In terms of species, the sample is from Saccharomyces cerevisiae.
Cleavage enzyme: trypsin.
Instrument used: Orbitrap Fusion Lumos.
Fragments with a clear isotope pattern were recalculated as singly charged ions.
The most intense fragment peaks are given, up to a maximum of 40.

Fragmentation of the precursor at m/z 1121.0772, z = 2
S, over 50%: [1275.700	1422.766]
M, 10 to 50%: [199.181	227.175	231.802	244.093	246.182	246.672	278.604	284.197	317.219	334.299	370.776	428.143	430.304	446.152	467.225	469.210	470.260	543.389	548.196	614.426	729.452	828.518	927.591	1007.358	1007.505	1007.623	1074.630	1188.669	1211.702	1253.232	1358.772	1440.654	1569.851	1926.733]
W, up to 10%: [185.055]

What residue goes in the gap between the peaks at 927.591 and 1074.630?
The spacing comes out at 147.039. That corresponds to methionine (M) with oxidation, residue mass 147.035.

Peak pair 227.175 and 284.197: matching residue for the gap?
Taking the difference yields 57.022, in agreement with glycine (G), residue mass 57.021.

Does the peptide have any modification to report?
Yes, record oxidation on M12.

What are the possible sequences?
- IIGADSDFFSNM(ox)VVDALLAVK	0.99

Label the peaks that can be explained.
199.18 [a2]; 227.18 [b2]; 244.09 [internal GAD]; 246.18 [y2]; 284.20 [b3]; 317.22 [y3]; 430.30 [y4]; 470.26 [b5]; 543.39 [y5]; 614.43 [y6]; 729.45 [y7]; 828.52 [y8]; 927.59 [y9]; 1074.63 [y10]; 1188.67 [y11]; 1211.70 [y12-CH4SO]; 1275.70 [y12]; 1358.77 [y13-CH4SO]; 1422.77 [y13]; 1569.85 [y14]

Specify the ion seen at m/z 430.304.
At m/z 430.304 the ion is y4, which denotes the last 4 residues (LAVK), charge 1+.

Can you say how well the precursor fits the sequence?
Calculated m/z 1121.0772 implies an error of 0.0 ppm.